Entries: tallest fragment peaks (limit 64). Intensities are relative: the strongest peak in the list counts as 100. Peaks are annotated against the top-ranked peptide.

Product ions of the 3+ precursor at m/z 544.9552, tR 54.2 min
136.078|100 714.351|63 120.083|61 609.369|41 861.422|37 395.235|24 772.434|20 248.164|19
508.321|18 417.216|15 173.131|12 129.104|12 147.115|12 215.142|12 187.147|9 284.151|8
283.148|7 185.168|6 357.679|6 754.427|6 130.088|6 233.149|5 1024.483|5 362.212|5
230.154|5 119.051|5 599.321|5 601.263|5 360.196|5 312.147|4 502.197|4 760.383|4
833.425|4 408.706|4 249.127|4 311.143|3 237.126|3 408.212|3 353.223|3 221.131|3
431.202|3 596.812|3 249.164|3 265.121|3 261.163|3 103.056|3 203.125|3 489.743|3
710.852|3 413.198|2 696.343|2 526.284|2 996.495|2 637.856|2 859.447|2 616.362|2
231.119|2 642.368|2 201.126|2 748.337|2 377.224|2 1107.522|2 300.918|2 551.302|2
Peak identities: y1 +K (147.115), y2 +T (248.164), y3 +F (395.235), y4 +L (508.321), y5 +T (609.369), y6 +Y (772.434), y11^2+ (710.852), y12^2+ +V (760.383), b5 (599.321), b6 +D (714.351), b6^2+ (357.679), b7 +F (861.422), b8 +Y (1024.483), y1-H2O (129.104), y1-NH3 (130.088), y2-H2O (230.154), y3-H2O (377.224), y6-H2O (754.427), b6-H2O (696.343), b9-H2O (1107.522), a2 (185.168), a7 (833.425), a8 (996.495), TL-CO internal (187.147), TL internal (215.142), FT-CO internal (221.131), YT-CO internal (237.126), FT internal (249.127), LF internal (261.163), YT internal (265.121), FY-CO internal (283.148), FY internal (311.143), TLF internal (362.212), RDDD internal (502.197), immonium F (120.083), immonium Y (136.078)
Call: LVRDDDFYTLFTK - 0.99
Formula: C76H113N17O23; Calculated monoisotopic mass: 1631.8195 Da; Explained intensity: 83%; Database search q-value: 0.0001

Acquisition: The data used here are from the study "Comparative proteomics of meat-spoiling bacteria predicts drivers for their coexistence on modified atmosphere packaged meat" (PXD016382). Conditions of this sample: material: bacterial cells; medium: meat simulation medium; time: exponential growth phase. The proteins underwent trypsin digestion. Run on Q Exactive HF-X, fragmented with HCD.